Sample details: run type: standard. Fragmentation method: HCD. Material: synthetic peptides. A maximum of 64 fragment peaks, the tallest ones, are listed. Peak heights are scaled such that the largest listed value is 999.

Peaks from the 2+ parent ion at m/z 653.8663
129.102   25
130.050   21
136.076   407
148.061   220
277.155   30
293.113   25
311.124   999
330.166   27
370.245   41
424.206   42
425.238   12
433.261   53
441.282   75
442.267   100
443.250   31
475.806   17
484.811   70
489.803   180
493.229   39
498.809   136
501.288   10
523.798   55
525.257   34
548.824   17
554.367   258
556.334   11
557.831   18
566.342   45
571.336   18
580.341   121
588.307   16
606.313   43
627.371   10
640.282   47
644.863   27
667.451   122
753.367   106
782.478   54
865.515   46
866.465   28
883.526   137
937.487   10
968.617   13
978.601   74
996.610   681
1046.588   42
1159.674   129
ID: KQLAILDTLYE
Confidence: 99%
Mods: none
Precursor mass error: +0.0 ppm
Cleavages seen: 8 of 10
Neutral mass: 1305.718 Da
Fragment ions: 148.06 = y1 | 311.12 = y2 | 424.21 = y3 | 525.26 = y4 | 640.28 = y5 | 753.37 = y6 | 937.49 = y8 | 370.25 = b3 | 441.28 = b4 | 554.37 = b5 | 667.45 = b6 | 782.48 = b7 | 883.53 = b8 | 442.27 = b8^2+ | 996.61 = b9 | 498.81 = b9^2+ | 1159.67 = b10 | 580.34 = b10^2+ | 130.05 = y1-H2O | 293.11 = y2-H2O | 865.52 = b8-H2O | 433.26 = b8-H2O^2+ | 978.60 = b9-H2O | 489.80 = b9-H2O^2+ | 571.34 = b10-H2O^2+ | 968.62 = a9 | 644.86 = parent-H2O^2+ | 277.16 = int. LY | 330.17 = int. LDT | 443.25 = int. ILDT | 493.23 = int. DTLY | 136.08 = immonium Y